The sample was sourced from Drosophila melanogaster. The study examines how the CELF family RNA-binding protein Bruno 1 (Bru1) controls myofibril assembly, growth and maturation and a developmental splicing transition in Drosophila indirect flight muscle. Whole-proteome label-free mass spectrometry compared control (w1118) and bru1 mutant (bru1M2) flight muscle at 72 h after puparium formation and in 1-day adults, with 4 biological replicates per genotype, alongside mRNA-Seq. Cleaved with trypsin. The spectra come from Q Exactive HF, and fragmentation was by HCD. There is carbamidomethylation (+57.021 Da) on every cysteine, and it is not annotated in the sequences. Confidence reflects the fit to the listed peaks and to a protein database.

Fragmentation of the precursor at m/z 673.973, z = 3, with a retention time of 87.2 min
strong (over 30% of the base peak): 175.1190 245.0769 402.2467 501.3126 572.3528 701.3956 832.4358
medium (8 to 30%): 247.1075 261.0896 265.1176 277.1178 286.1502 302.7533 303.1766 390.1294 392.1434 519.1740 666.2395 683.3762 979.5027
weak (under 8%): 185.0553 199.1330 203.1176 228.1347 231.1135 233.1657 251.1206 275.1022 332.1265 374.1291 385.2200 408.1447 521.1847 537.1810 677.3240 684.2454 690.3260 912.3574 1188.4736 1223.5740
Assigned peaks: 175.1190 (y1 +R); 303.1766 (y2 +Q); 402.2467 (y3 +V); 501.3126 (y4 +V); 572.3528 (y5 +A); 701.3956 (y6 +E); 832.4358 (y7 +M); 979.5027 (y8 +F); 1223.5740 (y10 +DE); 408.1447 (b3 +EYD); 537.1810 (b4 +E); 684.2454 (b5 +F); 912.3574 (b7 +ID); 1188.4736 (b9 +EF); 286.1502 (y2-NH3); 385.2200 (y3-NH3); 683.3762 (y6-H2O); 275.1022 (b2-H2O); 390.1294 (b3-H2O); 519.1740 (b4-H2O); 666.2395 (b5-H2O); 265.1176 (a2); 228.1347 (internal VQ); 245.0769 (internal DE); 261.0896 (internal ME); 277.1178 (internal EF); 332.1265 (internal MEA); 392.1434 (internal DEF)
Candidates: {"EYDEFIDEFMEAVVQR": "99%"}
Chemical formula: C90H130N20O31S; Theoretical neutral mass: 2018.8932 Da; Share of listed intensity explained: 89%; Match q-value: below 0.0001; Source protein: Malic enzyme (Men-b, E1JIZ4); Position in protein: 258-273